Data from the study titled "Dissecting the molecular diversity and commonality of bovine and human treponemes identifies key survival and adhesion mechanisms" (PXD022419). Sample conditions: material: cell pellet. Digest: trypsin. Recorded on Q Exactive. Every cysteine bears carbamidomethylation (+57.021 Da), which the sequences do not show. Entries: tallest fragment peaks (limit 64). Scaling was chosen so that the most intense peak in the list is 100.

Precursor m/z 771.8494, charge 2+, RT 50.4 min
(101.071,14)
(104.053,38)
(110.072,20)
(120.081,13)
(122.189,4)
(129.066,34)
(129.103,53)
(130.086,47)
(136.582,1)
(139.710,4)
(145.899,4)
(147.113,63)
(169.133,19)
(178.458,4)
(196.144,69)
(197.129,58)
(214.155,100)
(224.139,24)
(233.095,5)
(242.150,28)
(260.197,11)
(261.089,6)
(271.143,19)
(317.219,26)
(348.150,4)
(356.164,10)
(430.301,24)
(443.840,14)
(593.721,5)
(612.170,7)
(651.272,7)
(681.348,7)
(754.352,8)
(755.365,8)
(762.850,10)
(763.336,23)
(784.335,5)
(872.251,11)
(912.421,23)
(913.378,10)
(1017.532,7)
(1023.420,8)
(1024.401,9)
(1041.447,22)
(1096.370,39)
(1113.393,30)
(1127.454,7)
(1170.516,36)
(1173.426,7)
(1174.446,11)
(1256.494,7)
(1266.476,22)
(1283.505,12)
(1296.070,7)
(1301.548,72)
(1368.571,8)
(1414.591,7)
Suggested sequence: QIMEEACNDLGLK + a sodium ion in place of a proton (+21.982 Da) (site open)
Posterior probability: 0.90
Observed mass: 1541.684 Da
Matched peaks:
| m/z | ion |
|---|---|
| 147.113 | y1 |
| 260.197 | y2 |
| 317.219 | y3 |
| 430.301 | y4 |
| 681.348 | y6 |
| 912.421 | y8 |
| 1170.516 | y10 |
| 1301.548 | y11 |
| 651.272 | y11++ |
| 242.150 | b2 |
| 1113.393 | b9 |
| 1283.505 | b11 |
| 129.103 | y1-H2O |
| 130.086 | y1-NH3 |
| 224.139 | b2-H2O |
| 356.164 | b3-NH3 |
| 1096.370 | b9-NH3 |
| 1266.476 | b11-NH3 |
| 101.071 | a1 |
| 214.155 | a2 |
| 762.850 | parent-H2O++ |
| 763.336 | parent-NH3++ |
| 233.095 | int ME-CO |
| 261.089 | int ME |
| 104.053 | imm(M) |